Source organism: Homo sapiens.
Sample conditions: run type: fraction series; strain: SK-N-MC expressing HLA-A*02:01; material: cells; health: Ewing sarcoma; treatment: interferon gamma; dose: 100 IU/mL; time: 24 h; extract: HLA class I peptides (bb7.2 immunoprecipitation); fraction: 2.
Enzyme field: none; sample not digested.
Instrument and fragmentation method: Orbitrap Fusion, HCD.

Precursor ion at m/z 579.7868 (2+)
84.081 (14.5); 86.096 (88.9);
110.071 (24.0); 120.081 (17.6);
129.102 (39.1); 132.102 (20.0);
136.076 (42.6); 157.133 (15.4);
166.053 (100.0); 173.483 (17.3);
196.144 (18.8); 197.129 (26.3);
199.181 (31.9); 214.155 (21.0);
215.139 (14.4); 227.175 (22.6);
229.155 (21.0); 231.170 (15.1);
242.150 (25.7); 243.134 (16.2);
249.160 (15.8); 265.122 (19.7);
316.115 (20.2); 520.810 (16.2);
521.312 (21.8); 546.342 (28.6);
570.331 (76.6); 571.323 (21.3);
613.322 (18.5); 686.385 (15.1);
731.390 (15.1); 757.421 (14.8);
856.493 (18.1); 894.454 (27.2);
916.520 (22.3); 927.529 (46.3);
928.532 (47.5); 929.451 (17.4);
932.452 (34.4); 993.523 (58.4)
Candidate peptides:
* YLAHVFYVM[Oxidation]	0.90
Modified residues: oxidation on M9; Monoisotopic mass: 1157.5580 Da; Error: +0.9 ppm; Share of listed intensity explained: 36%; Backbone bonds with an ion: 3 of 8; Source protein: Gap junction alpha-1 protein (GJA1, P17302); Location: 92-100
Peak annotations: 86.096 = Imm-L/I, 110.071 = Imm-H, 120.081 = Imm-F, 136.076 = Imm-Y, 166.053 = y1+, 249.160 = a2+, 265.122 = y2+, 731.390 = b6+, 894.454 = b7+, 993.523 = b8+
Probably co-isolated: TLIRSDAVALV/2 at m/z 579.35, with 215.139 = b2+, 231.170 = y2+, 686.385 = b6+, 757.421 = b7+, 856.493 = b8+, 927.529 = b9+